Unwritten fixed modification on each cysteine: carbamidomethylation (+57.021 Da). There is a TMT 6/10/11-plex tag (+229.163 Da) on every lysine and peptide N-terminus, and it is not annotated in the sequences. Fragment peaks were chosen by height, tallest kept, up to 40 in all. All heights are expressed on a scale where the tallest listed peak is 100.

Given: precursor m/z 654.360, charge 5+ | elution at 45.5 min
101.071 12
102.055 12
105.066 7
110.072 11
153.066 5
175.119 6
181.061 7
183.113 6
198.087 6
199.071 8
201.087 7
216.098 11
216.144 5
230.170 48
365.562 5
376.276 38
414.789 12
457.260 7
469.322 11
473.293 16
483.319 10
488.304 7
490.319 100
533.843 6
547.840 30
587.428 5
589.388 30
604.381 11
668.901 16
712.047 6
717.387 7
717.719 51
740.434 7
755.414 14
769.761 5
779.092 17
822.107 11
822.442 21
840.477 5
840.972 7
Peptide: KIQHELEE(+14.02)AEERADIAESQVNK (40%) or KLQHELEE(+14.02)AEERADIAESQVNK (40%) or something unlisted (20%)
The I/L forms fit the peaks equally well.
Explained peaks for the leading candidate: 490.319 -> y2, 717.719 -> b14+++, 230.170 -> whole tag, 376.276 -> y1, 589.388 -> y3, 547.840 -> b5++, 822.442 -> b17+++ iso1, 779.092 -> b16+++, 668.901 -> b7++, 473.293 -> y2-NH3, 755.414 -> b15+++, 414.789 -> b3++, 101.071 -> imm Q, 102.055 -> imm E, 604.381 -> b6++, 822.107 -> b17+++, 216.098 -> int. SQ, 110.072 -> imm H, 483.319 -> b4++, 740.434 -> b8++, 840.972 -> b10++ iso1, 201.087 -> int. AE, 198.087 -> int. SQ-H2O, 840.477 -> b10++, 587.428 -> b1, 365.562 -> b5+++

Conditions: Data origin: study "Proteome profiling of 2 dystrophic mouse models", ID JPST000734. Species of origin: Mus musculus. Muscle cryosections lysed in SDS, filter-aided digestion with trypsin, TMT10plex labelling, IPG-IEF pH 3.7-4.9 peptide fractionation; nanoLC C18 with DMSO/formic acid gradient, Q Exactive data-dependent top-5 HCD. Experimental condition: strain: C57BL/6 background; material: tibialis anterior muscle; health: mixed: healthy and Duchenne muscular dystrophy models; multiplexed genotypes: wild type, mdx, mdx52 (3 mice each); fraction: IEF fraction 67. Protease: trypsin. Fragmentation was carried out by HCD, with Q Exactive as the instrument.